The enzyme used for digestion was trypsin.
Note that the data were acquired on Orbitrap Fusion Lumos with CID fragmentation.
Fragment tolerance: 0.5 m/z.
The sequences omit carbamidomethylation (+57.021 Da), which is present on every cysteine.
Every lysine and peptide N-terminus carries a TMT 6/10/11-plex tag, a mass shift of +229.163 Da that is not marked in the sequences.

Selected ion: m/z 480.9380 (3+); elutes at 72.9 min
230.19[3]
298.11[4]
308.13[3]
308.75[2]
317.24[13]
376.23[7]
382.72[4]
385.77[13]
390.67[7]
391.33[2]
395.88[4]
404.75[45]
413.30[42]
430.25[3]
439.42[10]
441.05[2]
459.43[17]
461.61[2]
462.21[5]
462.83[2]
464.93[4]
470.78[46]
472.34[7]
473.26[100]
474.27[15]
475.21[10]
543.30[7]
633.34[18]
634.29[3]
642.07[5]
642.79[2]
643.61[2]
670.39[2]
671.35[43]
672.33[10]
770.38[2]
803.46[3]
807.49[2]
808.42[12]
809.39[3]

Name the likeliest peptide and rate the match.
EALQHCPK
Chance of being right: 99%

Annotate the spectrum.
317.24 y_3++; 376.23 y_1+; 385.77 y_4++; 404.75 b_5++; 430.25 b_2+; 473.26 y_2+; 474.27 y_2+ 13C; 543.30 b_3+; 633.34 y_3+; 634.29 y_3+ 13C; 671.35 b_4+; 672.33 b_4+ 13C; 770.38 y_4+; 808.42 b_5+; 809.39 b_5+ 13C

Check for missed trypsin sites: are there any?
No site was missed.

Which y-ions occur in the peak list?
y1, y2, y3 and y4.

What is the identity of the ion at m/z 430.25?
The signal at m/z 430.25 corresponds to b_2+, namely the first 2 residues (EA), charge 1+.